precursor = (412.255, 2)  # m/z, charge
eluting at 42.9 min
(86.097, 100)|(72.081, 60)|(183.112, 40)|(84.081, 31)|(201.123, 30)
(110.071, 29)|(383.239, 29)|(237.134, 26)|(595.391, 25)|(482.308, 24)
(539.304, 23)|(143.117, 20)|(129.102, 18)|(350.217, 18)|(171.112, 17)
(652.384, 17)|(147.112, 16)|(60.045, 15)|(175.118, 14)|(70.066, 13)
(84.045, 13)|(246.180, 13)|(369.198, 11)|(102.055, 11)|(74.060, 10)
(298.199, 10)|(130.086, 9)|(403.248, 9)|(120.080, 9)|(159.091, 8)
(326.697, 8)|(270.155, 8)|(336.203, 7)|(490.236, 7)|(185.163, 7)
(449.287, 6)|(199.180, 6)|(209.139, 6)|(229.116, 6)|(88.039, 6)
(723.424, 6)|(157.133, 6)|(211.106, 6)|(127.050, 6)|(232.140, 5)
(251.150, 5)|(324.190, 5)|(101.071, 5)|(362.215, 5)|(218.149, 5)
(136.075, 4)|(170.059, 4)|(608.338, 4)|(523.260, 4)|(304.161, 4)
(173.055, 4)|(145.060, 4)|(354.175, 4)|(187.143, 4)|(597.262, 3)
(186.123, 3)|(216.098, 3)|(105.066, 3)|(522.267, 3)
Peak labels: y(1) at 147.112; y(2) at 246.180; y(3) at 383.239; y(4) at 482.308; y(5) at 595.391; y(5)²⁺ at 298.199; b(2) at 229.116; y(1)-H2O at 129.102; y(1)-NH3 at 130.086; b(2)-H2O at 211.106; b(3)-H2O at 324.190; a(1) at 102.055; a(2) at 201.123; precursor-H2O²⁺ at 403.248; internal VH-CO at 209.139; internal VH at 237.134; internal VHV at 336.203; internal LVH at 350.217; internal VLVH at 449.287; imm(V) at 72.081; imm(E-H2O) at 84.045; imm(K-NH3) at 84.081; imm(L/I) at 86.097; imm(H) at 110.071
Leading candidate: EVLVHVK
Probability: 0.98
Molecular formula: C38H66N10O10; Calculated monoisotopic mass: 822.4963 Da; Share of listed intensity explained: 60%; Bond coverage: 5 of 6; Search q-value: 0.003; From protein: Transcription elongation factor S-II (DST1, P07273); Organism: Saccharomyces cerevisiae; Neutral mass: 822.495 Da

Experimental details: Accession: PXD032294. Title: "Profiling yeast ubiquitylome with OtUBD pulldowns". Sample: Saccharomyces cerevisiae. Recorded for this sample: material: whole cell lysate, affinity pulldown eluate; medium: YPD; time: mid-exponential phase. Enzymatic digestion was performed using trypsin. What were the spectra measured on? Q Exactive.